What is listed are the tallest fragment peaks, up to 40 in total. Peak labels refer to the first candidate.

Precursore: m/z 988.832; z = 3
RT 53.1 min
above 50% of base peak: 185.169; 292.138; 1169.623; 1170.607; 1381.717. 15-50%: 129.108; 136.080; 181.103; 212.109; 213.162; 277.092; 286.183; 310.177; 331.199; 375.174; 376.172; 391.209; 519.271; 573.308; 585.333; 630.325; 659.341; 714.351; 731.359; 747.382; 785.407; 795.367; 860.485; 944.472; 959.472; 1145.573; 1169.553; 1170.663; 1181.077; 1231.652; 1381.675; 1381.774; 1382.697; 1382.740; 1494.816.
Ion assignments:
  310.18 y2
  944.47 y8
  1169.62 y10
  585.33 y10(2+)
  1381.72 y12
  1494.82 y13
  213.16 b2
  659.34 b6-NH3
  185.17 a2
  286.18 int. TAL
  573.31 int. PKEFA
  714.35 int. PDPKEF
  1170.61 y10 M+1
  1382.74 y12 M+1
Potential peptides:
- LVYQTALM(+15.99)ESGFNLPDPKEFASSIYK (about even)

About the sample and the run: Organisms in this study: Arabidopsis thaliana and Zea mays. The study compares the proteomes of ER and Golgi membranes isolated by flotation centrifugation from etiolated maize coleoptiles and young Arabidopsis leaves, focusing on cell wall synthesis enzymes. Maize Golgi membranes were further separated by free-flow electrophoresis into fractions to examine how the proteins are distributed across them. For digestion, trypsin was used. MS used: TripleTOF 5600.